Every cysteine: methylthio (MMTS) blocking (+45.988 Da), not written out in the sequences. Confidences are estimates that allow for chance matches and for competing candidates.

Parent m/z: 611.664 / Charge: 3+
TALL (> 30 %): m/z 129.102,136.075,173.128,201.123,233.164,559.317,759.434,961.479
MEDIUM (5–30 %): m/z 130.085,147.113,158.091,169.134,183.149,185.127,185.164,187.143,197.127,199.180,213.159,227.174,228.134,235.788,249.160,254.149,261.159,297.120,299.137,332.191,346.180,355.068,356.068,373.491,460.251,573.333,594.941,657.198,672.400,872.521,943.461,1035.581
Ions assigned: 147.113 -> y1, 332.191 -> y3, 460.251 -> y4, 559.317 -> y5, 672.400 -> y6, 759.434 -> y7, 872.521 -> y8, 1035.581 -> y9, 201.123 -> b2, 129.102 -> y1-H2O, 130.085 -> y1-NH3, 254.149 -> b3-H2O, 943.461 -> b8-H2O, 173.128 -> a2, 185.127 -> LA internal, 185.164 -> LV-CO internal, 213.159 -> LV internal, 228.134 -> VQ internal, 136.075 -> imm(Y)
Proposed peptide: SLATVYYYLSLVQGQK (0.99)
Formula: C86H133N19O25
Theoretical neutral mass: 1831.9720 Da
Bonds covered: 9 of 15
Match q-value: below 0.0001
Measured neutral mass: 1831.970 Da
Residues whose order the peaks leave open: S1-L2, A3-Y7, G14-Q15

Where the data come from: Sampled organism(s): Saccharomyces cerevisiae. Conditions of this sample: material: whole cell lysate, affinity pulldown eluate; medium: YPD; time: mid-exponential phase. The enzyme used for digestion was trypsin. The spectra were recorded on Q Exactive.